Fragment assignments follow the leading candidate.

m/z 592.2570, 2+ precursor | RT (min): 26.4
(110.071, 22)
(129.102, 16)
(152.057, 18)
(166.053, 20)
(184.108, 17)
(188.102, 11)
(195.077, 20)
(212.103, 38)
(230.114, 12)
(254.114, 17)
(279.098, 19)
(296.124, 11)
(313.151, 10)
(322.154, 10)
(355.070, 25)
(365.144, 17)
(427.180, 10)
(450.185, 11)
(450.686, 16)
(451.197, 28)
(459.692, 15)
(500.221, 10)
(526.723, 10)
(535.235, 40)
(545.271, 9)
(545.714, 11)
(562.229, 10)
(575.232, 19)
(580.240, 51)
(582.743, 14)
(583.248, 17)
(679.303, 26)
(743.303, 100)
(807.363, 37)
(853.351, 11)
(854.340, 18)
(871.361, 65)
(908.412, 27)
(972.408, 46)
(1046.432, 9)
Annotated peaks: 166.053 is y1 | 184.108 is a2 | 195.077 is b2-NH3 | 212.103 is b2 | 230.114 is internal TQ | 296.124 is b3-NH3 | 313.151 is b3 | 322.154 is y2 | 427.180 is y6-H2O 2+ | 451.197 is y3 | 526.723 is y8-NH3 2+ | 535.235 is y8 2+ | 562.229 is y4-H2O | 580.240 is y4 | 583.248 is parent-H2O 2+ | 679.303 is y5-CH4SO | 743.303 is y5 | 807.363 is y6-CH4SO | 853.351 is y6-H2O | 854.340 is y6-NH3 | 871.361 is y6 | 908.412 is y7-CH4SO | 972.408 is y7
Putative peptide: NPTQYEERM(ox) (high, 99%)
Formula: C48H74N14O19S
Calculated monoisotopic mass: 1182.4975 Da
Mass error: +1.6 ppm
Share of listed intensity explained: 71%
Backbone bonds with an ion: 8 of 8
From protein: Integrin-linked kinase-associated serine/threonine phosphatase 2C (ILKAP, Q9H0C8)
Protein's organism: Homo sapiens

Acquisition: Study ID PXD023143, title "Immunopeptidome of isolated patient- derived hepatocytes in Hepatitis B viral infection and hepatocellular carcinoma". The sample material stems from Homo sapiens. Recorded for this sample: extract: HLA-I bound peptides (immunoprecipitation). Digestion protocol: none (no protease). Which instrument and fragmentation? Orbitrap Fusion Lumos and HCD.